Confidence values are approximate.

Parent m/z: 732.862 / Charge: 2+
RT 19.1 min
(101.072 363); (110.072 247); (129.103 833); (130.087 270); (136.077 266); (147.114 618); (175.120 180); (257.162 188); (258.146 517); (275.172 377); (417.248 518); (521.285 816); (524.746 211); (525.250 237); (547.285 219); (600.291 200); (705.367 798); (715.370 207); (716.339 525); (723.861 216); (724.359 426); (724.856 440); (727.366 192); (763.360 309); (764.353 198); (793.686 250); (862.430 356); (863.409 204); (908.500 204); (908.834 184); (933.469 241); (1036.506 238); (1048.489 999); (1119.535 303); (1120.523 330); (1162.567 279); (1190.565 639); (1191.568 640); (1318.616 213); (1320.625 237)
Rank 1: RAWGEYVADAAQK, probability 0.90
Modifications: none; Theoretical neutral mass: 1463.7157 Da; Share of listed intensity explained: 66%; Source protein: Uncharacterized protein (DEACI_2859, A0A8S0XC92); Protein's organism: Acididesulfobacillus acetoxydans
Interpreted peaks: 147.114 -> y1 | 275.172 -> y2 | 417.248 -> y4 | 600.291 -> b5 | 763.360 -> b6 | 862.430 -> b7 | 933.469 -> b8 | 1048.489 -> b9 | 524.746 -> b9++ | 1119.535 -> b10 | 1190.565 -> b11 | 1318.616 -> b12 | 129.103 -> y1-H2O | 130.087 -> y1-NH3 | 257.162 -> y2-H2O | 258.146 -> y2-NH3 | 1162.567 -> a11 | 723.861 -> prec-H2O++ | 724.359 -> prec-NH3++ | 101.072 -> imm(Q) | 136.077 -> imm(Y) | 525.250 -> b9++ M+1 | 724.856 -> prec-NH3++ M+1 | 1191.568 -> b11 M+1

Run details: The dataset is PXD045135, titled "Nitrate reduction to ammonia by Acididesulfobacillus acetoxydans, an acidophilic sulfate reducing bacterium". Source species: Acididesulfobacillus acetoxydans. Recorded for this sample: strain: DSM 29876; material: cells; medium: anoxic basal medium with glycerol and yeast extract; time: mid-exponential phase; treatment: nitrate as electron acceptor (20 mM nitrate). Proteins were subjected to digestion with trypsin. Spectra from Orbitrap Exploris 480, fragmentation method HCD.